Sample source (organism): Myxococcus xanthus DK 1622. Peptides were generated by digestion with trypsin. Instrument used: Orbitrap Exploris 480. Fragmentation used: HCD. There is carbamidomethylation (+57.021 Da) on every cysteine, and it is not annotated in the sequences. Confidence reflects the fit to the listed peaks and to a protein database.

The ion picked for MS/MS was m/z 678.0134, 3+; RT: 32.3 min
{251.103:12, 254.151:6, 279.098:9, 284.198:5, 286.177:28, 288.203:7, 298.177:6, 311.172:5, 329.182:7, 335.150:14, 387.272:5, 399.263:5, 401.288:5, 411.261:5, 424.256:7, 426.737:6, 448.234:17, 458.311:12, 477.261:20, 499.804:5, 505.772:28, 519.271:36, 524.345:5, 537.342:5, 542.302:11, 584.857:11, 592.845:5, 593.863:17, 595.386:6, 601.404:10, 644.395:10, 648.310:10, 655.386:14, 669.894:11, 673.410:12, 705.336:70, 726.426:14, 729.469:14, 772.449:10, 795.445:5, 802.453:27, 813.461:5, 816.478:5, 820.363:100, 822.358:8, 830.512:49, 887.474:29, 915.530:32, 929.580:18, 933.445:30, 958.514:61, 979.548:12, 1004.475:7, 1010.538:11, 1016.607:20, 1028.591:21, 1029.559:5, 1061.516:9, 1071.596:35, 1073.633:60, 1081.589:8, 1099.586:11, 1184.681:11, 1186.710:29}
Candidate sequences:
  MPTVLLASGTGALDGEALCR (high)
Mods: only the fixed ones
Share of listed intensity explained: 36%
From protein: Response regulator/GGDEF domain protein (MXAN_5340, Q1D1I3)
Stretches of unproven order: M1-L5, G9-T10, C19-R20
Peak identities: y2 (335.150) | y3 (448.234) | y4 (519.271) | y5 (648.310) | y6 (705.336) | y7 (820.363) | y8 (933.445) | y9 (1004.475) | y10 (1061.516) | b5 (542.302) | b6 (655.386) | b7 (726.426) | b8 (813.461) | b12 (1099.586) | b8-H2O (795.445) | b11-H2O (1010.538) | internal PTV (298.177) | internal LASG (329.182) | internal PTVL (411.261) | internal PTVLL (524.345) | internal PTVLLA (595.386)
Further peaks fit a co-eluting peptide: TALLADQWALVR, 2+, precursor 678.88. Ions: b3 (286.177) | y3 (387.272) | b4 (399.263) | y4 (458.311) | y6 (772.449) | y7 (887.474) | y8 (958.514) | y9 (1071.596) | y10 (1184.681)